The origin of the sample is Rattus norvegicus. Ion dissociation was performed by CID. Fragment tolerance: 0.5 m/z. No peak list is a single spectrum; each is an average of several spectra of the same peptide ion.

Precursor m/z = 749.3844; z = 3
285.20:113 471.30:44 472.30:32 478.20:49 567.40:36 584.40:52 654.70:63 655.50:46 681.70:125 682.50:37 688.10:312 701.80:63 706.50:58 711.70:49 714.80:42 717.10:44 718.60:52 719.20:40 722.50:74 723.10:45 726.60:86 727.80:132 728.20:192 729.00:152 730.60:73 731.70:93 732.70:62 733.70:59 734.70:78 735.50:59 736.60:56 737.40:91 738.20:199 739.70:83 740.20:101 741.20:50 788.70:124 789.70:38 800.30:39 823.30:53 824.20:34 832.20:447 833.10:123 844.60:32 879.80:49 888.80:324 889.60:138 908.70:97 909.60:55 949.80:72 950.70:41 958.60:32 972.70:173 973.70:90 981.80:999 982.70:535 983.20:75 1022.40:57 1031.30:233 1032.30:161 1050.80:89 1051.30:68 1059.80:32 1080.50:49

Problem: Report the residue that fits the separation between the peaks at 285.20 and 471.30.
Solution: With a residue mass of 186.08, tryptophan (W) matches the gap of 186.10.

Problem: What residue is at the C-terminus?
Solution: That is lysine (K).

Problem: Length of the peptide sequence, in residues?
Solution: The peptide has 19 residues.

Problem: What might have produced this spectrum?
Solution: NAVWLSTIHHDQPM(ox)KPLDK (confidence 99%)

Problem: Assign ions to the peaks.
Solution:
- b3, 285.20
- b4, 471.30
- b5, 584.40
- y17 3+, 688.10
- b12 2+, 701.80
- y12 2+, 738.20
- y13 2+, 788.70
- y14 2+, 832.20
- y7, 844.60
- y15 2+, 888.80
- y8 or y16-H2O 2+, 972.70
- y16 2+, 981.80
- y17 2+, 1031.30
- b18 2+, 1050.80

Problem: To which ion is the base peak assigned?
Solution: What appears at m/z 981.80 is y16 2+, namely the last 16 residues (WLSTIHHDQPMKPLDK), charge 2+.

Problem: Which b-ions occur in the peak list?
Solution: b3, b4, b5, b12 and b18.

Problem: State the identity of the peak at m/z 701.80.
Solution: Peak at m/z 701.80, assigned b12 2+: the first 12 residues (NAVWLSTIHHDQ), charge 2+.

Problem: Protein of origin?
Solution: UDP-glucuronosyltransferase 2B17 (Ugt2b17, P08542), residues 442 to 460.